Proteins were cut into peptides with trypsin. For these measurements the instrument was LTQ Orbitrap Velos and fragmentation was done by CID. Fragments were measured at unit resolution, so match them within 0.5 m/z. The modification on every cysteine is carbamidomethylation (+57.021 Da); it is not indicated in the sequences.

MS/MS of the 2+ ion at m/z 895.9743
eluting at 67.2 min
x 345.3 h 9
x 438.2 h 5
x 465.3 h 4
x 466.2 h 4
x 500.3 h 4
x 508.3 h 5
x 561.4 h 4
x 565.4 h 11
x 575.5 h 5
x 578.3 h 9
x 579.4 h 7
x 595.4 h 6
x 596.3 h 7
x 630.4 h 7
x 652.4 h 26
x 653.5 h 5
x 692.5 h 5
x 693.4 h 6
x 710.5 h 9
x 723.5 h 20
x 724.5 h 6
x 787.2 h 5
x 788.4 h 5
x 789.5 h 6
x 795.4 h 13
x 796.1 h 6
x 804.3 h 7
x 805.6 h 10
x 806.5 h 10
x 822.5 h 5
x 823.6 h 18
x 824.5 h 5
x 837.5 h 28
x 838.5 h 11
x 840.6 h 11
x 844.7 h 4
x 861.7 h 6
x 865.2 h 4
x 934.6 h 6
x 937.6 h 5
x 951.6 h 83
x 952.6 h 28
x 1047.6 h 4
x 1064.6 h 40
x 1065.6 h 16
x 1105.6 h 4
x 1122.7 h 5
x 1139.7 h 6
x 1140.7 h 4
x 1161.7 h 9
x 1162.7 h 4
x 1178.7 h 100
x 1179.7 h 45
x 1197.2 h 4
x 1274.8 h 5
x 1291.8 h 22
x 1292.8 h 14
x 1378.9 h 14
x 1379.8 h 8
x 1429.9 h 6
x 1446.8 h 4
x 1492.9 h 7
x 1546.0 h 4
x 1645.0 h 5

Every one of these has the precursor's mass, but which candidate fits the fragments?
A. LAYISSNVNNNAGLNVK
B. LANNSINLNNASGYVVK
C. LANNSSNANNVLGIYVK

The answer is B, LANNSINLNNASGYVVK. Ion matches (b and y): 3 for A, 19 for B and 9 for C.

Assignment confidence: 99%
Identified fragments: 1178.7 = y11, 951.6 = y9, 1179.7 = y11 iso1, 1064.6 = y10, 952.6 = y9 iso1, 837.5 = y8, 652.4 = y6, 1291.8 = y12, 723.5 = y7, 823.6 = b8-NH3, 1065.6 = y10 iso1, 1378.9 = y13, 1292.8 = y12 iso1, 840.6 = b8, 565.4 = y5, 838.5 = y8 iso1, 1161.7 = y11-NH3, 710.5 = b7-NH3, 345.3 = y3, 1379.8 = y13 iso1, 596.3 = b6-NH3, 1492.9 = y14, 934.6 = y9-NH3, 595.4 = b6-H2O, 724.5 = y7 iso1, 1139.7 = b11, 1429.9 = b14-NH3, 822.5 = b8-H2O, 1274.8 = y12-NH3, 1122.7 = b11-NH3, 824.5 = b8-NH3 iso1, 937.6 = b9-NH3, 508.3 = y4, 1645.0 = b16, 653.5 = y6 iso1, 1047.6 = y10-NH3, 1446.8 = b14, 1546.0 = b15, 500.3 = b5, 1162.7 = y11-NH3 iso1, 1140.7 = b11 iso1